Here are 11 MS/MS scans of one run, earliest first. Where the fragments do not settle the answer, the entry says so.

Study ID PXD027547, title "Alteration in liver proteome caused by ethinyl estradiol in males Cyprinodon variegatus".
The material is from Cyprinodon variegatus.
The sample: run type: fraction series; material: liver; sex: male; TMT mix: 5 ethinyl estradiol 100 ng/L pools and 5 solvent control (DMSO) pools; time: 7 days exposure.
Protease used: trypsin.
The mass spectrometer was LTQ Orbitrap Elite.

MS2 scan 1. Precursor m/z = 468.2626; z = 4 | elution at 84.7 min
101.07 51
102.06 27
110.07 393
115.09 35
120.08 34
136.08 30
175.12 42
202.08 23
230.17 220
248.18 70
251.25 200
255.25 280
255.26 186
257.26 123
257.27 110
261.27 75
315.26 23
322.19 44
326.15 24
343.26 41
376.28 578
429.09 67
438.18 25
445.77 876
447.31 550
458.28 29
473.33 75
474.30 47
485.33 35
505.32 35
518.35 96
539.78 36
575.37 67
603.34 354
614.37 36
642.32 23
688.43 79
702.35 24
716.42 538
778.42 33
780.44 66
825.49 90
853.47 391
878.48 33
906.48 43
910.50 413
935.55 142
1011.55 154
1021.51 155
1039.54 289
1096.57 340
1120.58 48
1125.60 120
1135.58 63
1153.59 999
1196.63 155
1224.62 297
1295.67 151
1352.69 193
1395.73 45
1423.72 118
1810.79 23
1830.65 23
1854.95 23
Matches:
* (+229.16)-LMELHGEGGAAGAAK(+229.16) [99%]
Mass error: +1.5 ppm | Measured neutral mass: 1869.021 Da
Interpreted peaks: [(1153.59, "b9"), (376.28, "y1"), (447.31, "y2"), (716.42, "b4"), (910.50, "b6"), (110.07, "imm. H"), (853.47, "b5"), (603.34, "b3"), (1096.57, "b8"), (1224.62, "b10"), (1039.54, "b7"), (230.17, "tag ion"), (1352.69, "b12"), (1196.63, "a10"), (1011.55, "a7"), (1295.67, "b11"), (1125.60, "a9"), (1423.72, "b13"), (518.35, "y3"), (825.49, "a5"), (688.43, "a4"), (575.37, "y4"), (1135.58, "b9-H2O"), (474.30, "b2"), (1395.73, "a13"), (343.26, "b1"), (539.78, "b8-H2O 2+"), (102.06, "imm. E"), (315.26, "a1")]

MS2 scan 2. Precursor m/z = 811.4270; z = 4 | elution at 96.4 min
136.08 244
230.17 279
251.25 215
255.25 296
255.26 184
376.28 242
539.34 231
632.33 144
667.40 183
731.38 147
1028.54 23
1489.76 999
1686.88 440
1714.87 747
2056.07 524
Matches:
* (+229.16)-HQSEIRPGEPEPQILDYQTQQYK(+229.16) [90%]
Mass error: +0.5 ppm | Measured neutral mass: 3241.679 Da
Interpreted peaks: [(1489.76, "b11"), (1714.87, "b13"), (2056.07, "b16"), (1686.88, "a13"), (230.17, "tag ion"), (136.08, "imm. Y"), (376.28, "y1"), (539.34, "y2"), (667.40, "y3"), (632.33, "b9 2+"), (1028.54, "b16 2+")]

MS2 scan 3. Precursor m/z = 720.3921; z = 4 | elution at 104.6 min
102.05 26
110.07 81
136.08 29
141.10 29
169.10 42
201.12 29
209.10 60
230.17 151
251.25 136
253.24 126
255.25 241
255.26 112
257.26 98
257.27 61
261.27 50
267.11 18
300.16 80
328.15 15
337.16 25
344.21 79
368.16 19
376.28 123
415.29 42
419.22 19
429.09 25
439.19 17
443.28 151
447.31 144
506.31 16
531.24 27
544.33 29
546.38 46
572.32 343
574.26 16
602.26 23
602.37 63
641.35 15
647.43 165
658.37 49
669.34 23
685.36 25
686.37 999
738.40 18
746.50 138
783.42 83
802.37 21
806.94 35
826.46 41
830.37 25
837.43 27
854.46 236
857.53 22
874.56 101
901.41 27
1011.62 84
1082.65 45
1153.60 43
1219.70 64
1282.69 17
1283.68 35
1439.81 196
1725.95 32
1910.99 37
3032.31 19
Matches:
* (+229.16)-NVENPAIADIYTEHAHQVTVAK(+229.16) [99%]
Mass error: +0.1 ppm | Measured neutral mass: 2877.539 Da
Interpreted peaks: [(686.37, "b4"), (572.32, "b3"), (854.46, "b6"), (647.43, "y4"), (443.28, "b2"), (230.17, "tag ion"), (447.31, "y2"), (746.50, "y5"), (376.28, "y1"), (874.56, "y6"), (1011.62, "y7"), (783.42, "b5"), (110.07, "imm. H"), (300.16, "internal IAD"), (344.21, "b1"), (1219.70, "y9"), (209.10, "internal HA"), (658.37, "a4"), (546.38, "y3"), (1082.65, "y8"), (1153.60, "b9"), (415.29, "a2"), (169.10, "internal PA"), (826.46, "a6"), (806.94, "y12 2+"), (1725.95, "y13"), (141.10, "internal PA-CO"), (201.12, "internal VT"), (544.33, "a3"), (136.08, "imm. Y"), (837.43, "b6-NH3"), (102.05, "imm. E"), (337.16, "internal AHQ"), (669.34, "b4-NH3"), (857.53, "y6-NH3"), (368.16, "internal TEH"), (267.11, "internal EH"), (439.19, "internal TEHA"), (506.31, "y7 2+")]

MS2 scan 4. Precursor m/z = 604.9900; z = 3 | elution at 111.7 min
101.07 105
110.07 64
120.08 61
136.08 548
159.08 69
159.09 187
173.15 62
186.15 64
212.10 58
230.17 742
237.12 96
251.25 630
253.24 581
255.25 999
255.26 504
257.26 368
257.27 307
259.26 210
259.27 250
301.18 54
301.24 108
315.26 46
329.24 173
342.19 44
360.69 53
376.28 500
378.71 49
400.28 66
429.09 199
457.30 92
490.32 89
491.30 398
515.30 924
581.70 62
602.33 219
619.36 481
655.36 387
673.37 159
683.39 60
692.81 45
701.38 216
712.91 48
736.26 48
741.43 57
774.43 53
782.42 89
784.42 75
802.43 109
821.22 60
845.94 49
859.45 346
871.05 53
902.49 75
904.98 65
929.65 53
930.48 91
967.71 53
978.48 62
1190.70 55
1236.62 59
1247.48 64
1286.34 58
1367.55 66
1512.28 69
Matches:
* (+229.16)-VADWTGATYQDK(+229.16) [99%]
Mass error: +1.2 ppm | Measured neutral mass: 1811.948 Da
Interpreted peaks: [(515.30, "b3"), (230.17, "tag ion"), (136.08, "imm. Y"), (376.28, "y1"), (619.36, "y3"), (491.30, "y2"), (859.45, "b6"), (602.33, "y3-NH3"), (701.38, "b4"), (159.09, "imm. W"), (329.24, "b1"), (802.43, "b5"), (301.24, "a1"), (101.07, "imm. Q"), (930.48, "b7"), (782.42, "y4"), (784.42, "b5-H2O"), (902.49, "a7"), (400.28, "b2"), (301.18, "y3-H2O 2+"), (774.43, "a5")]

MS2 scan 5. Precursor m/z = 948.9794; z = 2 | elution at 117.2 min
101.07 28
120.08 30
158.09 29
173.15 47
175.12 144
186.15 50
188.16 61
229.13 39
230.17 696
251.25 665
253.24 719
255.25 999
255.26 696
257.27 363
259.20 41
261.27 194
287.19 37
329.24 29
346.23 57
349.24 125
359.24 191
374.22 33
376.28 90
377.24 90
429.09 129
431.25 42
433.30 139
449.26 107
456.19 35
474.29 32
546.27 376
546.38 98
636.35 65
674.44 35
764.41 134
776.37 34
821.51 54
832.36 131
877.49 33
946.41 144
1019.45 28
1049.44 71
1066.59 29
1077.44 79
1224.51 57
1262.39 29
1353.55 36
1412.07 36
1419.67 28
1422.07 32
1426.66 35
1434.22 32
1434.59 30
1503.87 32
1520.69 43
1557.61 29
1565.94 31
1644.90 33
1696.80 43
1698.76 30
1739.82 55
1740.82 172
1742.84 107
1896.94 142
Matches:
* (+229.16)-GSGNGNDNMFQIGK(+229.16) [85%]
* none of these [15%]
Mass error: -6.5 ppm | Measured neutral mass: 1895.944 Da
Interpreted peaks: [(230.17, "tag ion"), (433.30, "y2"), (546.38, "y3"), (376.28, "y1"), (346.23, "a2"), (821.51, "y5"), (431.25, "b3"), (259.20, "a1"), (287.19, "b1"), (674.44, "y4"), (374.22, "b2"), (120.08, "imm. F"), (1066.59, "y7"), (101.07, "imm. Q")]

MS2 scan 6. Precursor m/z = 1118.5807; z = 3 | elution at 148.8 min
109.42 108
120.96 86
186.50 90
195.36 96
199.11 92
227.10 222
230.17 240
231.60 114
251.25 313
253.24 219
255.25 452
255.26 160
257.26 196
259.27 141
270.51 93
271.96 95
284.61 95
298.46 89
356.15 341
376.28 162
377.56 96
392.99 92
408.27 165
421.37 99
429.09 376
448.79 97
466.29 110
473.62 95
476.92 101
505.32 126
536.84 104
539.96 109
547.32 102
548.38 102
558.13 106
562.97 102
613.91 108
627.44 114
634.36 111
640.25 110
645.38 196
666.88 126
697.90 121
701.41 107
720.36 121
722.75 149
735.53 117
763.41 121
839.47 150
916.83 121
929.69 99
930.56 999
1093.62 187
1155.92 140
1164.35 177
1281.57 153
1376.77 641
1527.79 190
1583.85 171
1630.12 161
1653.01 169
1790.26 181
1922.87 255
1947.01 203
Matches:
* (+229.16)-K(+229.16)LDDYLTSPLPEEIDANSMEEEK(+229.16) [90%]
Mass error: -0.1 ppm | Measured neutral mass: 3352.720 Da
Interpreted peaks: [(930.56, "b4"), (1376.77, "b8-H2O"), (356.15, "internal PEE"), (230.17, "tag ion"), (645.38, "b7-H2O 2+"), (1093.62, "b5"), (408.27, "b3 2+"), (376.28, "y1"), (1281.57, "y9"), (505.32, "y2"), (763.41, "y4"), (697.90, "b8 2+"), (634.36, "y3"), (547.32, "b5 2+")]

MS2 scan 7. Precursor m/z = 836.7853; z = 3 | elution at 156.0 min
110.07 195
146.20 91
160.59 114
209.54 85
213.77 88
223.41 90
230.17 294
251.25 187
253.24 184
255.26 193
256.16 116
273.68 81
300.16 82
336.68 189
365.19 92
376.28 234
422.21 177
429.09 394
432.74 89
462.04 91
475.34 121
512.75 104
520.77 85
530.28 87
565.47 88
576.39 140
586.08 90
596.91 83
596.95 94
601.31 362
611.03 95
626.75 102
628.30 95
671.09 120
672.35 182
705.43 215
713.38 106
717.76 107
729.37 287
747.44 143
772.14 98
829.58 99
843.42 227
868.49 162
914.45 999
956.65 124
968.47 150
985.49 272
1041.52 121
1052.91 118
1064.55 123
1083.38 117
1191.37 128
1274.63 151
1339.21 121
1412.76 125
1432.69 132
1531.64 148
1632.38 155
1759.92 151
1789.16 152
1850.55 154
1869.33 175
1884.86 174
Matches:
* (+229.16)-ADNAAGNAAIDSLLNYETVK(+229.16) [99%]
Mass error: +2.7 ppm | Measured neutral mass: 2507.334 Da
Interpreted peaks: [(914.45, "b8"), (601.31, "b4"), (230.17, "tag ion"), (729.37, "b6"), (985.49, "b9"), (376.28, "y1"), (843.42, "b7"), (705.43, "y4"), (672.35, "b5"), (868.49, "y5"), (968.47, "b9-NH3"), (576.39, "y3"), (475.34, "y2"), (530.28, "b3"), (300.16, "internal AID")]

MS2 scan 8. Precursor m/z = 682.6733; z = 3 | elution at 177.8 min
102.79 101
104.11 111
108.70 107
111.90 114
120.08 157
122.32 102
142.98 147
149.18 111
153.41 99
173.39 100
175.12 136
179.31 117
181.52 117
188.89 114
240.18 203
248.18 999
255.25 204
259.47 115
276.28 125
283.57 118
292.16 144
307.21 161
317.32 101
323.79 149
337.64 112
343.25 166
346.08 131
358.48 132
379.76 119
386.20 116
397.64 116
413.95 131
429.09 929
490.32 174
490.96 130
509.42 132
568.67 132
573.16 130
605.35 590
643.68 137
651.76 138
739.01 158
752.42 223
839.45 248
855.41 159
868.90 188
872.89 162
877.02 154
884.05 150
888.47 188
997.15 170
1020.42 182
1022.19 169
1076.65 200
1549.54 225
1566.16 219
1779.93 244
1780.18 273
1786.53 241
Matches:
* (+229.16)-IFDFSLTEDDMNTLR [80%]
* none of these [20%]
Measured neutral mass: 2044.998 Da
Interpreted peaks: [(605.35, "b3"), (839.45, "b5"), (752.42, "b4"), (490.32, "b2"), (343.25, "b1"), (120.08, "imm. F"), (175.12, "y1")]

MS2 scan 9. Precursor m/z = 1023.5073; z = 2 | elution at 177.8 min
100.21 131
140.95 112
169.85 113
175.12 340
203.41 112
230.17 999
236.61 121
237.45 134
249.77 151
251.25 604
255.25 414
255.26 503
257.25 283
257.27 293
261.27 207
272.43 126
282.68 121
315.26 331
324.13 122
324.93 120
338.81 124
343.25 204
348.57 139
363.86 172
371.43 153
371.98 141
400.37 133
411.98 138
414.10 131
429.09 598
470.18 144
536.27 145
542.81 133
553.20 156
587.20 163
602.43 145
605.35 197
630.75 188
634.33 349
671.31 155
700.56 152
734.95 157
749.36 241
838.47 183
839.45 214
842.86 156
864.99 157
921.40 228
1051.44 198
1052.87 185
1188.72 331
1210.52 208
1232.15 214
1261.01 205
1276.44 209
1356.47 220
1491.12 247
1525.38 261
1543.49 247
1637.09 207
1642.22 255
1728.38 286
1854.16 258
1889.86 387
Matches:
* (+229.16)-IFDFSLTEDDMNTLR [85%]
* none of these [15%]
Mass error: +1.1 ppm | Measured neutral mass: 2045.000 Da
Interpreted peaks: [(230.17, "tag ion"), (634.33, "y5"), (175.12, "y1"), (315.26, "a1"), (749.36, "y6"), (839.45, "b5"), (343.25, "b1"), (605.35, "b3")]

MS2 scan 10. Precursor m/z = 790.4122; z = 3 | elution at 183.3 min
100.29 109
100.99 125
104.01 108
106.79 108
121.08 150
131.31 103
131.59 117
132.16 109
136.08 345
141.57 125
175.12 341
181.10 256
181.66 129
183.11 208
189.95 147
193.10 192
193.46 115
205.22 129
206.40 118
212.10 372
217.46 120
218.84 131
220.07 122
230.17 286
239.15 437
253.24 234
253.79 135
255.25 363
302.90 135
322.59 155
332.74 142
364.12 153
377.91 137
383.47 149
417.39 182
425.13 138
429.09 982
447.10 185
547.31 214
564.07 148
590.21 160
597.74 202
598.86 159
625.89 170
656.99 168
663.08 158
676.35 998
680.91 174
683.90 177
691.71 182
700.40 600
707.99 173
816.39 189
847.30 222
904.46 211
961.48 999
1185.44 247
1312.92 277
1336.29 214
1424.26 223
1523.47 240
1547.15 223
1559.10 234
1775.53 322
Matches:
* (+229.16)-GPYEVEGIGYDFIPTVLDR [70%]
* none of these [30%]
Measured neutral mass: 2368.215 Da
Interpreted peaks: [(961.48, "b7"), (676.35, "b4"), (700.40, "y6"), (136.08, "imm. Y"), (175.12, "y1"), (230.17, "tag ion"), (547.31, "b3"), (904.46, "b6")]

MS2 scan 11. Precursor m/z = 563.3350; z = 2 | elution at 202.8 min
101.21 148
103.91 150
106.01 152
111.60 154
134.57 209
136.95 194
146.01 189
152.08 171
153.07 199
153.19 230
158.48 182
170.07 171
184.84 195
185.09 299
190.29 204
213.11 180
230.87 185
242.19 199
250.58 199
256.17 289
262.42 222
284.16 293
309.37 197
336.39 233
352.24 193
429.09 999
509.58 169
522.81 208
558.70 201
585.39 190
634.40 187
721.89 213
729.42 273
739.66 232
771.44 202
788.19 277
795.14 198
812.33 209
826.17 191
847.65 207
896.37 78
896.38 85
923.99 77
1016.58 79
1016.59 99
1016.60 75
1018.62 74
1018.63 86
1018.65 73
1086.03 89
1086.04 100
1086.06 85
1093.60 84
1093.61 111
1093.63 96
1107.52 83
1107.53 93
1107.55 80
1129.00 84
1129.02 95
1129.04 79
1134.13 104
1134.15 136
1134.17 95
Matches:
* (+42.01)-AAVLLQALER [25%]
* none of these [75%]
Measured neutral mass: 1124.655 Da
Interpreted peaks: [(185.09, "b2"), (284.16, "b3"), (256.17, "a3"), (729.42, "y6")]